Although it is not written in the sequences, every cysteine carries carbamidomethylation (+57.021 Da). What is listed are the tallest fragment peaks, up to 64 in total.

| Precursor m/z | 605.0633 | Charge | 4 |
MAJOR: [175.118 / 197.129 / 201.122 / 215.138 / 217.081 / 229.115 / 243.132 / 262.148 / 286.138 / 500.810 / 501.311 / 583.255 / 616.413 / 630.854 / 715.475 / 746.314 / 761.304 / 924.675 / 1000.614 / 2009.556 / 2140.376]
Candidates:
* KSNNDDSIEEWVGEVVSILKR	very likely
PTMs: none | Formula: C104H169N29O37 | Cleavages seen: 5 of 20 | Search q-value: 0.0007 | Source protein: Rho-GAP domain-containing protein (TRIADDRAFT_59414, B3S504) | Precursor neutral mass: 2416.224 Da | Order not fixed by the main ion series: K1-S7, I8-V12, G13-V15, S17-K20
Annotation: 616.413 is y5, 715.475 is y6, 501.311 is y9²⁺+i, 500.810 is y9²⁺, 761.304 is b7, 1000.614 is y9, 175.118 is y1, 286.138 is VGE internal

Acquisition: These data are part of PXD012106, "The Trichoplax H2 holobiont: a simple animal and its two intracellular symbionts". The sample originates from Trichoplax sp. H2. The sample: material: whole animals. enzyme=trypsin. Mass spectrometer: Q Exactive. Fragmentation method: HCD.